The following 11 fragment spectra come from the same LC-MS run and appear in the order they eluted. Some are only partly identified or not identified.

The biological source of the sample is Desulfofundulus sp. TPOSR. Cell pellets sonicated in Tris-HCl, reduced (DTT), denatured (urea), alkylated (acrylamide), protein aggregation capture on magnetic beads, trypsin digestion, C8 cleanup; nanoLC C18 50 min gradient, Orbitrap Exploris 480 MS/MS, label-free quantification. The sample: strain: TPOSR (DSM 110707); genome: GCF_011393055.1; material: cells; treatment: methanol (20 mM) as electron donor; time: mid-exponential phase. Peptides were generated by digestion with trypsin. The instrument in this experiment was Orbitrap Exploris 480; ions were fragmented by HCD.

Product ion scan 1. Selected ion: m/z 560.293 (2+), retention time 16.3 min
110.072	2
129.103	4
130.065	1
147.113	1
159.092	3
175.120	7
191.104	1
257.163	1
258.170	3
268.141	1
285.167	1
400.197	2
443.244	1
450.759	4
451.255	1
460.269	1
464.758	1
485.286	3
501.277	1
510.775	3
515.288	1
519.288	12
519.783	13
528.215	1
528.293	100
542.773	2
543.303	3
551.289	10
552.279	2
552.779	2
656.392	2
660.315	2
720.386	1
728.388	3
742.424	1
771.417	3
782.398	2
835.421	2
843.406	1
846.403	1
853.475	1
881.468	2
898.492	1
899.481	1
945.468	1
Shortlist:
1. QRDIM[Oxidation]WVR	80%
Precursor neutral mass: 1118.571 Da
Peak identities:
110.072	2	?
129.103	4	?
130.065	1	?
147.113	1	?
159.092	3	imm(W)
175.120	7	y(1)
191.104	1	?
257.163	1	y(2)-NH3
258.170	3	?
268.141	1	b(2)-NH3
285.167	1	b(2)
400.197	2	b(3)
443.244	1	y(3)-NH3
450.759	4	?
451.255	1	?
460.269	1	y(3)
464.758	1	?
485.286	3	?
501.277	1	?
510.775	3	?
515.288	1	?
519.288	12	?
519.783	13	?
528.215	1	?
528.293	100	p-CH4SO 2+
542.773	2	?
543.303	3	y(4)-CH4SO
551.289	10	p-H2O 2+
552.279	2	?
552.779	2	?
656.392	2	y(5)-CH4SO
660.315	2	b(5)
720.386	1	y(5)
728.388	3	?
742.424	1	?
771.417	3	y(6)-CH4SO
782.398	2	b(6)-CH4SO
835.421	2	y(6)
843.406	1	?
846.403	1	b(6)
853.475	1	?
881.468	2	b(7)-CH4SO
898.492	1	?
899.481	1	?
945.468	1	b(7)

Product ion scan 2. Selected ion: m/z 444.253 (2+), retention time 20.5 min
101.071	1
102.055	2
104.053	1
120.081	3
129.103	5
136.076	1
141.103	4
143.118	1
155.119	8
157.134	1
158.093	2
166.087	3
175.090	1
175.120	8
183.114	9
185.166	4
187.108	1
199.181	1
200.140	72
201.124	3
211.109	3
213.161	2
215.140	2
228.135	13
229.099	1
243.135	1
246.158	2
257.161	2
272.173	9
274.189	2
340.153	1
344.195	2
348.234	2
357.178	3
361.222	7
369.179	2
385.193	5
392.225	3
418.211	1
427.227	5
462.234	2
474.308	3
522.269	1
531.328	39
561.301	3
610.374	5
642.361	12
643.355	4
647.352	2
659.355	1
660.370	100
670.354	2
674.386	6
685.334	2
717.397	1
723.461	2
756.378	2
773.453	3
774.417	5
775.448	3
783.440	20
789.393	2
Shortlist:
1. NIEGLSVR	99%
Modifications: none; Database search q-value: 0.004; Precursor neutral mass: 886.491 Da
Peak identities:
101.071	1	?
102.055	2	imm(E)
104.053	1	?
120.081	3	?
129.103	5	?
136.076	1	?
141.103	4	?
143.118	1	?
155.119	8	?
157.134	1	?
158.093	2	y(1)-NH3
166.087	3	?
175.090	1	?
175.120	8	y(1)
183.114	9	internal-LS-H2O
185.166	4	?
187.108	1	internal-SV
199.181	1	?
200.140	72	a(2)
201.124	3	internal-LS
211.109	3	b(2)-NH3
213.161	2	?
215.140	2	internal-IE-CO
228.135	13	b(2)
229.099	1	?
243.135	1	internal-IE
246.158	2	?
257.161	2	y(2)-NH3
272.173	9	?
274.189	2	y(2)
340.153	1	b(3)-NH3
344.195	2	y(3)-NH3
348.234	2	?
357.178	3	b(3)
361.222	7	y(3)
369.179	2	?
385.193	5	?
392.225	3	?
418.211	1	?
427.227	5	?
462.234	2	?
474.308	3	y(4)
522.269	1	?
531.328	39	y(5)
561.301	3	?
610.374	5	?
642.361	12	y(6)-H2O
643.355	4	?
647.352	2	?
659.355	1	?
660.370	100	y(6)
670.354	2	?
674.386	6	?
685.334	2	?
717.397	1	?
723.461	2	?
756.378	2	?
773.453	3	y(7)
774.417	5	?
775.448	3	?
783.440	20	?
789.393	2	?

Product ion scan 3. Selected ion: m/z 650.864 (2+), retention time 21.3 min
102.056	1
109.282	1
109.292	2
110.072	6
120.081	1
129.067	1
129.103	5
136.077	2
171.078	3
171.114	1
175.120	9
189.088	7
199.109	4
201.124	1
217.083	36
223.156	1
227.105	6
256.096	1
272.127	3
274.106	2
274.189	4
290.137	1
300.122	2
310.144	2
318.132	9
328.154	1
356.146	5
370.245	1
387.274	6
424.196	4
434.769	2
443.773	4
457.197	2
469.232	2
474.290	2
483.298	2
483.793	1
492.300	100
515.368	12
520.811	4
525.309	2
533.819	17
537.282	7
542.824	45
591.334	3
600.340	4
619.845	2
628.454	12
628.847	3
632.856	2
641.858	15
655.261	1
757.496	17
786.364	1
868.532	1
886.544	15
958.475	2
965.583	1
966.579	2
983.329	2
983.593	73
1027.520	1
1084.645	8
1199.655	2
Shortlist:
1. TDTPEEIKLVR	99%
Modifications: none; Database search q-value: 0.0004; Precursor neutral mass: 1299.713 Da
Peak identities:
102.056	1	imm(E)
109.282	1	?
109.292	2	?
110.072	6	?
120.081	1	?
129.067	1	?
129.103	5	?
136.077	2	?
171.078	3	?
171.114	1	internal-TP-CO
175.120	9	y(1)
189.088	7	a(2)
199.109	4	internal-TP
201.124	1	?
217.083	36	b(2)
223.156	1	?
227.105	6	internal-PE
256.096	1	?
272.127	3	?
274.106	2	?
274.189	4	y(2)
290.137	1	a(3)
300.122	2	b(3)-H2O
310.144	2	internal-TPE-H2O
318.132	9	b(3)
328.154	1	internal-TPE
356.146	5	internal-PEE
370.245	1	y(3)-NH3
387.274	6	y(3)
424.196	4	?
434.769	2	y(7)-H2O 2+
443.773	4	y(7) 2+
457.197	2	internal-TPEE
469.232	2	internal-PEEI
474.290	2	?
483.298	2	y(8)-H2O 2+
483.793	1	?
492.300	100	y(8) 2+
515.368	12	y(4)
520.811	4	?
525.309	2	?
533.819	17	y(9)-H2O 2+
537.282	7	?
542.824	45	y(9) 2+
591.334	3	y(10)-H2O 2+
600.340	4	y(10) 2+
619.845	2	?
628.454	12	y(5)
628.847	3	?
632.856	2	?
641.858	15	p-H2O 2+
655.261	1	b(6)-H2O
757.496	17	y(6)
786.364	1	?
868.532	1	y(7)-H2O
886.544	15	y(7)
958.475	2	?
965.583	1	y(8)-H2O
966.579	2	?
983.329	2	?
983.593	73	y(8)
1027.520	1	?
1084.645	8	y(9)
1199.655	2	?

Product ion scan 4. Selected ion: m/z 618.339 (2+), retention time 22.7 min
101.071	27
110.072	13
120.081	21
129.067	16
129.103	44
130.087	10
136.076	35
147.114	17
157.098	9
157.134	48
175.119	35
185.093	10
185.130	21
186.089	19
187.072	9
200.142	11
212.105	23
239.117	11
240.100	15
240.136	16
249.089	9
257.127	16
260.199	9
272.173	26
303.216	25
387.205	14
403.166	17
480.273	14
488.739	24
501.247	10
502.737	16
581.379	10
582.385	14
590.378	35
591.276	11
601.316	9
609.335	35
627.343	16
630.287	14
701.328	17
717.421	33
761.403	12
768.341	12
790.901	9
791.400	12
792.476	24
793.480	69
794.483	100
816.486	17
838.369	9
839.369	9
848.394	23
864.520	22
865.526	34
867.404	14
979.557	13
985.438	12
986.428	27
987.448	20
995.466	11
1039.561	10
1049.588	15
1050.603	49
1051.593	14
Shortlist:
1. QQYVGLGETIK	99%
Modifications: none; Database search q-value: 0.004; Precursor neutral mass: 1234.663 Da
Peak identities:
101.071	27	a(1)
110.072	13	?
120.081	21	?
129.067	16	?
129.103	44	y(1)-H2O
130.087	10	y(1)-NH3
136.076	35	imm(Y)
147.114	17	y(1)
157.098	9	?
157.134	48	?
175.119	35	?
185.093	10	?
185.130	21	?
186.089	19	?
187.072	9	?
200.142	11	?
212.105	23	?
239.117	11	b(2)-H2O
240.100	15	b(2)-NH3
240.136	16	?
249.089	9	?
257.127	16	b(2)
260.199	9	y(2)
272.173	26	?
303.216	25	?
387.205	14	?
403.166	17	b(3)-NH3
480.273	14	?
488.739	24	?
501.247	10	b(4)-H2O
502.737	16	?
581.379	10	?
582.385	14	?
590.378	35	?
591.276	11	?
601.316	9	?
609.335	35	p-H2O 2+
627.343	16	?
630.287	14	?
701.328	17	?
717.421	33	y(7)
761.403	12	?
768.341	12	?
790.901	9	?
791.400	12	?
792.476	24	?
793.480	69	?
794.483	100	?
816.486	17	y(8)
838.369	9	?
839.369	9	?
848.394	23	?
864.520	22	?
865.526	34	?
867.404	14	?
979.557	13	y(9)
985.438	12	?
986.428	27	?
987.448	20	?
995.466	11	?
1039.561	10	?
1049.588	15	?
1050.603	49	?
1051.593	14	?

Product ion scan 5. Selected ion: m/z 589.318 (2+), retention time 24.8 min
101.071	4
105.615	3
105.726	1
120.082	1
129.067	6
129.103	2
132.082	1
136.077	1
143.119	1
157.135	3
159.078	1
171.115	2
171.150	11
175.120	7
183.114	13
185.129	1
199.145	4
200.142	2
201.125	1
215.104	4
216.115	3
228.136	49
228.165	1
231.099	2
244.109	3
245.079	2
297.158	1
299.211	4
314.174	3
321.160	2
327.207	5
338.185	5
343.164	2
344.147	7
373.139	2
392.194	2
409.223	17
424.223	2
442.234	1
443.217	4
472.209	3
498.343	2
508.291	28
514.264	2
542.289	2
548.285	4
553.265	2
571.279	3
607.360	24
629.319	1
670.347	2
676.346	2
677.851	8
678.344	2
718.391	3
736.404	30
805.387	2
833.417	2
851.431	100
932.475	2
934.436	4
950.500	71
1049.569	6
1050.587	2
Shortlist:
1. GAVVDEVVAYR	99%
Modifications: none; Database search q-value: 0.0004; Precursor neutral mass: 1176.621 Da
Peak identities:
101.071	4	a(2)
105.615	3	?
105.726	1	?
120.082	1	?
129.067	6	b(2)
129.103	2	?
132.082	1	?
136.077	1	imm(Y)
143.119	1	internal-AV-CO
157.135	3	?
159.078	1	?
171.115	2	internal-AV
171.150	11	internal-VV-CO
175.120	7	y(1)
183.114	13	?
185.129	1	?
199.145	4	internal-VV
200.142	2	a(3)
201.125	1	?
215.104	4	internal-VD
216.115	3	?
228.136	49	b(3)
228.165	1	?
231.099	2	?
244.109	3	?
245.079	2	internal-DE
297.158	1	?
299.211	4	a(4)
314.174	3	internal-VVD
321.160	2	y(2)-NH3
327.207	5	b(4)
338.185	5	y(2)
343.164	2	?
344.147	7	internal-VDE
373.139	2	?
392.194	2	y(3)-NH3
409.223	17	y(3)
424.223	2	b(5)-H2O
442.234	1	b(5)
443.217	4	internal-VVDE
472.209	3	?
498.343	2	?
508.291	28	y(4)
514.264	2	?
542.289	2	?
548.285	4	?
553.265	2	b(6)-H2O
571.279	3	b(6)
607.360	24	y(5)
629.319	1	?
670.347	2	b(7)
676.346	2	?
677.851	8	?
678.344	2	?
718.391	3	y(6)-H2O
736.404	30	y(6)
805.387	2	?
833.417	2	y(7)-H2O
851.431	100	y(7)
932.475	2	?
934.436	4	?
950.500	71	y(8)
1049.569	6	y(9)
1050.587	2	?

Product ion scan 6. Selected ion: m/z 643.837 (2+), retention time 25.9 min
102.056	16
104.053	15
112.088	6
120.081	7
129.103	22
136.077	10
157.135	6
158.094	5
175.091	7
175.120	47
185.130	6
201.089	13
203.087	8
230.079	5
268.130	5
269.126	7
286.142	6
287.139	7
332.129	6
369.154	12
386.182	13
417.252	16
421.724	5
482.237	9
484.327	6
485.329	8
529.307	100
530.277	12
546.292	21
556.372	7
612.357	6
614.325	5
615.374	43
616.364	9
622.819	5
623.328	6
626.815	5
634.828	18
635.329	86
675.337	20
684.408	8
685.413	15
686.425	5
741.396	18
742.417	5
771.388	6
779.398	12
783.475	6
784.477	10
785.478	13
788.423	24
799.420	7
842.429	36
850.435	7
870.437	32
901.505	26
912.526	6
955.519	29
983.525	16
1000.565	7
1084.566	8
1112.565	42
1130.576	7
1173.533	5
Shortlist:
1. NDRLLEELER	90%
Modifications: none; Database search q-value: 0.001; Precursor neutral mass: 1285.659 Da
Peak identities:
102.056	16	imm(E)
104.053	15	?
112.088	6	imm(R-NH3)
120.081	7	?
129.103	22	?
136.077	10	?
157.135	6	?
158.094	5	y(1)-NH3
175.091	7	?
175.120	47	y(1)
185.130	6	?
201.089	13	?
203.087	8	?
230.079	5	b(2)
268.130	5	?
269.126	7	?
286.142	6	?
287.139	7	y(2)-NH3
332.129	6	?
369.154	12	b(3)-NH3
386.182	13	b(3)
417.252	16	y(3)
421.724	5	?
482.237	9	b(4)-NH3
484.327	6	?
485.329	8	?
529.307	100	y(8) 2+
530.277	12	?
546.292	21	y(4)
556.372	7	?
612.357	6	b(5)
614.325	5	?
615.374	43	?
616.364	9	?
622.819	5	?
623.328	6	?
626.815	5	?
634.828	18	?
635.329	86	p-NH3 2+
675.337	20	y(5)
684.408	8	?
685.413	15	?
686.425	5	?
741.396	18	b(6)
742.417	5	?
771.388	6	y(6)-NH3
779.398	12	?
783.475	6	?
784.477	10	?
785.478	13	?
788.423	24	y(6)
799.420	7	?
842.429	36	?
850.435	7	?
870.437	32	b(7)
901.505	26	y(7)
912.526	6	?
955.519	29	?
983.525	16	b(8)
1000.565	7	?
1084.566	8	a(9)
1112.565	42	b(9)
1130.576	7	?
1173.533	5	?

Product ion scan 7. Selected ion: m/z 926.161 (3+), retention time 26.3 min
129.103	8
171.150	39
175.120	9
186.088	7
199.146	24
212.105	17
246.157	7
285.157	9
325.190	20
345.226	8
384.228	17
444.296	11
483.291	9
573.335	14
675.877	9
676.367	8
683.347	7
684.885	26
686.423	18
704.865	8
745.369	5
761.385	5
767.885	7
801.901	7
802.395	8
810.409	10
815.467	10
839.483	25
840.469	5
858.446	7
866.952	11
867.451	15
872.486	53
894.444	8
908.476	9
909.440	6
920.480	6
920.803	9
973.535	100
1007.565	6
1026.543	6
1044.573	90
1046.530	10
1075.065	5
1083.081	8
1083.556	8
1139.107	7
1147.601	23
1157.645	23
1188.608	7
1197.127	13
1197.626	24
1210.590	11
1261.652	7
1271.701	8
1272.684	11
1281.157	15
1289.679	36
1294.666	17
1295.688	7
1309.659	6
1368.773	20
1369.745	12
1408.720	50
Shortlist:
1. VVGQVEARPAGTENPNLATGEIEVVAR	99%
Modifications: none; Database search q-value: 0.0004; Precursor neutral mass: 2775.461 Da
Peak identities:
129.103	8	?
171.150	39	a(2)
175.120	9	y(1)
186.088	7	internal-GQ
199.146	24	b(2)
212.105	17	internal-NP
246.157	7	y(2)
285.157	9	internal-VGQ
325.190	20	internal-PNL
345.226	8	y(3)
384.228	17	b(4)
444.296	11	y(4)
483.291	9	b(5)
573.335	14	y(5)
675.877	9	y(13)-H2O 2+
676.367	8	y(13)-NH3 2+
683.347	7	?
684.885	26	y(13) 2+
686.423	18	y(6)
704.865	8	b(14) 2+
745.369	5	?
761.385	5	?
767.885	7	?
801.901	7	b(16)-NH3 2+
802.395	8	b(16)-NH3 2+ M+1
810.409	10	b(16) 2+
815.467	10	y(7)
839.483	25	b(8)
840.469	5	?
858.446	7	b(17)-NH3 2+
866.952	11	b(17) 2+
867.451	15	b(17) 2+ M+1
872.486	53	y(8)
894.444	8	?
908.476	9	?
909.440	6	?
920.480	6	p-NH3 3+
920.803	9	?
973.535	100	y(9)
1007.565	6	b(10)
1026.543	6	y(10)-H2O
1044.573	90	y(10)
1046.530	10	?
1075.065	5	?
1083.081	8	y(21) 2+
1083.556	8	?
1139.107	7	?
1147.601	23	y(22) 2+
1157.645	23	y(11)
1188.608	7	y(23)-NH3 2+
1197.127	13	y(23) 2+
1197.626	24	y(23) 2+ M+1
1210.590	11	?
1261.652	7	?
1271.701	8	y(12)
1272.684	11	?
1281.157	15	y(25)-NH3 2+
1289.679	36	y(25) 2+
1294.666	17	b(13)
1295.688	7	?
1309.659	6	?
1368.773	20	y(13)
1369.745	12	?
1408.720	50	b(14)

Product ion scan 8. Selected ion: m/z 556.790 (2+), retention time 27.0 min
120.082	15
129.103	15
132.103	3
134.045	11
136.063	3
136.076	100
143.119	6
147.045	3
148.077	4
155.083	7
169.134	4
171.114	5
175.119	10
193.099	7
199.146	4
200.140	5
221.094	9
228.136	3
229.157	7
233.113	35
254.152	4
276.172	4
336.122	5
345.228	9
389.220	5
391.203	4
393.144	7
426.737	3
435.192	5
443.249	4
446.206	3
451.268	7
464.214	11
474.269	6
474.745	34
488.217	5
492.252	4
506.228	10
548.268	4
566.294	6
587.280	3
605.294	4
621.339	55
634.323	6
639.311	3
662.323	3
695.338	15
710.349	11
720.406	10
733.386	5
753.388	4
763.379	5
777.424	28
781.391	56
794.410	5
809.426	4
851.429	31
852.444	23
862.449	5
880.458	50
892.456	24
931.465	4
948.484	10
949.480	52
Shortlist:
1. FKSEFAAVVD	99%
Modifications: none; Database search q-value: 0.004; Precursor neutral mass: 1111.565 Da
Peak identities:
120.082	15	imm(F)
129.103	15	?
132.103	3	?
134.045	11	y(1)
136.063	3	?
136.076	100	?
143.119	6	?
147.045	3	?
148.077	4	?
155.083	7	?
169.134	4	?
171.114	5	?
175.119	10	?
193.099	7	?
199.146	4	?
200.140	5	?
221.094	9	?
228.136	3	?
229.157	7	?
233.113	35	y(2)
254.152	4	?
276.172	4	b(2)
336.122	5	?
345.228	9	?
389.220	5	internal-FAAV
391.203	4	b(7) 2+
393.144	7	?
426.737	3	?
435.192	5	internal-SEFA
443.249	4	?
446.206	3	?
451.268	7	?
464.214	11	?
474.269	6	?
474.745	34	y(9)-NH3 2+
488.217	5	?
492.252	4	b(4)
506.228	10	?
548.268	4	p-NH3 2+
566.294	6	?
587.280	3	?
605.294	4	?
621.339	55	?
634.323	6	?
639.311	3	b(5)
662.323	3	?
695.338	15	?
710.349	11	b(6)
720.406	10	?
733.386	5	?
753.388	4	?
763.379	5	b(7)-H2O
777.424	28	?
781.391	56	b(7)
794.410	5	?
809.426	4	?
851.429	31	?
852.444	23	?
862.449	5	b(8)-H2O
880.458	50	b(8)
892.456	24	?
931.465	4	?
948.484	10	y(9)-NH3
949.480	52	?

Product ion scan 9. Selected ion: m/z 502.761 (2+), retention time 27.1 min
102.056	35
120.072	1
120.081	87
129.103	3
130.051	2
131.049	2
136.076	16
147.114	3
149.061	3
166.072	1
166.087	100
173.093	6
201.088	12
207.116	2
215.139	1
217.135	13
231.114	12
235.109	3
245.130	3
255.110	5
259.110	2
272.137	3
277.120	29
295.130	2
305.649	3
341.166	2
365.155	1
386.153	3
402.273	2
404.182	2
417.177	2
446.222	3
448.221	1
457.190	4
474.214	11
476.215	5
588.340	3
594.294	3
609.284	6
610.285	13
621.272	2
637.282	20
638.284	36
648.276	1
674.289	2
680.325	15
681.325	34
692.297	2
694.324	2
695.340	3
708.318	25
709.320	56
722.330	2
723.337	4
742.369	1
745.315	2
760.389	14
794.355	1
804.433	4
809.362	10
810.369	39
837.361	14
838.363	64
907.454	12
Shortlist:
1. PFGDGEAAIK	80%
Precursor neutral mass: 1003.507 Da
Peak identities:
102.056	35	imm(E)
120.072	1	?
120.081	87	imm(F)
129.103	3	y(1)-H2O
130.051	2	?
131.049	2	?
136.076	16	?
147.114	3	y(1)
149.061	3	?
166.072	1	?
166.087	100	?
173.093	6	?
201.088	12	?
207.116	2	?
215.139	1	?
217.135	13	a(2)
231.114	12	?
235.109	3	?
245.130	3	b(2)
255.110	5	?
259.110	2	?
272.137	3	?
277.120	29	?
295.130	2	?
305.649	3	?
341.166	2	?
365.155	1	?
386.153	3	?
402.273	2	y(4)
404.182	2	?
417.177	2	b(4)
446.222	3	?
448.221	1	?
457.190	4	?
474.214	11	?
476.215	5	?
588.340	3	y(6)
594.294	3	?
609.284	6	?
610.285	13	?
621.272	2	?
637.282	20	?
638.284	36	?
648.276	1	?
674.289	2	b(7)
680.325	15	?
681.325	34	?
692.297	2	?
694.324	2	?
695.340	3	?
708.318	25	?
709.320	56	?
722.330	2	?
723.337	4	?
742.369	1	y(8)-H2O
745.315	2	b(8)
760.389	14	y(8)
794.355	1	?
804.433	4	?
809.362	10	?
810.369	39	?
837.361	14	?
838.363	64	?
907.454	12	y(9)

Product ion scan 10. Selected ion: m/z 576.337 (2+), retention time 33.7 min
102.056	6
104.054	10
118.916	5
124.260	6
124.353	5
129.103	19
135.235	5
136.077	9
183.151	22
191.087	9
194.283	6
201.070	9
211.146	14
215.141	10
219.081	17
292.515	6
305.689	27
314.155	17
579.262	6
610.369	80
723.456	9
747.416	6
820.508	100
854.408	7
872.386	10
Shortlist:
1. MSIPIPGLRPA	90%
Modifications: none; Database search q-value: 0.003; Precursor neutral mass: 1150.659 Da
Peak identities:
102.056	6	?
104.054	10	imm(M)
118.916	5	?
124.260	6	?
124.353	5	?
129.103	19	?
135.235	5	?
136.077	9	?
183.151	22	internal-IP-CO
191.087	9	a(2)
194.283	6	?
201.070	9	b(2)-H2O
211.146	14	internal-IP
215.141	10	?
219.081	17	b(2)
292.515	6	?
305.689	27	y(6) 2+
314.155	17	b(3)-H2O
579.262	6	?
610.369	80	y(6)
723.456	9	y(7)
747.416	6	?
820.508	100	y(8)
854.408	7	?
872.386	10	?

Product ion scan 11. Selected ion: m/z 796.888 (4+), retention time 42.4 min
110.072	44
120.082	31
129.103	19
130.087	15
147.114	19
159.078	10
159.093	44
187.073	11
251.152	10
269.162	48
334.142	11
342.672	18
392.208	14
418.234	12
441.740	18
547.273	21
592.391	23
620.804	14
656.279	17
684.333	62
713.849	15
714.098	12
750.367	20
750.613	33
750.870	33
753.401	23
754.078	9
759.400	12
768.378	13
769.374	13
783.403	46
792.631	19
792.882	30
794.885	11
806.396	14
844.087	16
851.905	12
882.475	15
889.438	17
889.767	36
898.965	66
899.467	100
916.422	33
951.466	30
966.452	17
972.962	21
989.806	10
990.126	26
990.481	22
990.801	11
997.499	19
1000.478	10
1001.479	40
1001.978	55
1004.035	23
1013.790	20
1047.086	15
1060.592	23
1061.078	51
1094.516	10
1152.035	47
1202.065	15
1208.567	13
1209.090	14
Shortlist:
1. DAFGQHIASIERFDDELGWDVVHEEAAK	99%
Modifications: none; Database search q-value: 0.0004; Precursor neutral mass: 3183.523 Da
Peak identities:
110.072	44	imm(H)
120.082	31	imm(F)
129.103	19	y(1)-H2O
130.087	15	y(1)-NH3
147.114	19	y(1)
159.078	10	a(2)
159.093	44	imm(W)
187.073	11	b(2)
251.152	10	internal-HI
269.162	48	?
334.142	11	b(3)
342.672	18	y(6) 2+
392.208	14	y(7) 2+
418.234	12	y(4)
441.740	18	y(8) 2+
547.273	21	y(5)
592.391	23	?
620.804	14	y(11) 2+
656.279	17	b(6)
684.333	62	y(6)
713.849	15	?
714.098	12	?
750.367	20	y(26) 4+
750.613	33	y(26) 4+ M+1
750.870	33	y(26) 4+ M+2
753.401	23	?
754.078	9	?
759.400	12	?
768.378	13	?
769.374	13	b(7)
783.403	46	y(7)
792.631	19	p-NH3 4+
792.882	30	p-NH3 4+ M+1
794.885	11	?
806.396	14	?
844.087	16	?
851.905	12	b(15) 2+
882.475	15	y(8)
889.438	17	y(23) 3+
889.767	36	y(23) 3+ M+1
898.965	66	?
899.467	100	?
916.422	33	b(16) 2+
951.466	30	?
966.452	17	?
972.962	21	b(17) 2+
989.806	10	b(26) 3+
990.126	26	?
990.481	22	?
990.801	11	?
997.499	19	y(9)
1000.478	10	?
1001.479	40	b(18) 2+
1001.978	55	b(18) 2+ M+1
1004.035	23	?
1013.790	20	?
1047.086	15	?
1060.592	23	?
1061.078	51	?
1094.516	10	b(19) 2+
1152.035	47	b(20) 2+
1202.065	15	?
1208.567	13	y(21) 2+
1209.090	14	?